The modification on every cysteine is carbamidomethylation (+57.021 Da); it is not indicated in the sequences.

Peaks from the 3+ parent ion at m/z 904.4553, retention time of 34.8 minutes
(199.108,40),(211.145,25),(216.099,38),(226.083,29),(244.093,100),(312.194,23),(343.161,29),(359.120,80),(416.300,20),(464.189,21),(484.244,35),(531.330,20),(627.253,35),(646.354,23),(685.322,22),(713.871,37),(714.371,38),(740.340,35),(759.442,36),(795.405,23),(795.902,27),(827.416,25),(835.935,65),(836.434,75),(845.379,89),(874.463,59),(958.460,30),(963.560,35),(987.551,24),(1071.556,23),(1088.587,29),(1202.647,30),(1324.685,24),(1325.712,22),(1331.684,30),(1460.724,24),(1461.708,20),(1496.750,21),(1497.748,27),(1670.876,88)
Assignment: NEDLNVENLPLEENTIDIDDIKR (prob. 99%)
PTMs: none | Chemical formula: C114H187N31O45 | Calculated monoisotopic mass: 2710.3297 Da | Share of listed intensity explained: 59% | Cleavages seen: 14 of 22 | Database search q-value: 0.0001 | Measured neutral mass: 2710.344 Da
Ions assigned: 211.145 int LP, 216.099 a_2, 226.083 b_2-H2O, 244.093 b_2, 343.161 int DLN, 359.120 b_3, 416.300 y_3, 531.330 y_4, 646.354 y_5, 685.322 b_6, 759.442 y_6, 827.416 y_14-NH3++, 835.935 y_14++, 836.434 y_14++ isotope, 874.463 y_7, 987.551 y_8, 1088.587 y_9, 1202.647 y_10, 1331.684 y_11, 1460.724 y_12, 1670.876 y_14

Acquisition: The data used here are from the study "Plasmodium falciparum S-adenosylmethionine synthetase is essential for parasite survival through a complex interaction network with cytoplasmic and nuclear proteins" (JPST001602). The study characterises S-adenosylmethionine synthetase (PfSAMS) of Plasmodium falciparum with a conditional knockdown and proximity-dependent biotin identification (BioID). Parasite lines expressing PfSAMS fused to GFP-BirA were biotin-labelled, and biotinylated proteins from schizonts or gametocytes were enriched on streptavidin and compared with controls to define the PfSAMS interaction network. Sample conditions: organism: Plasmodium falciparum; strain: NF54; extract: streptavidin pull-down of biotinylated proteins; method: nanoLC-MS/MS Orbitrap Exploris 480 DDA positive mode. Enzymatic digestion was performed using trypsin. Fragmentation: HCD.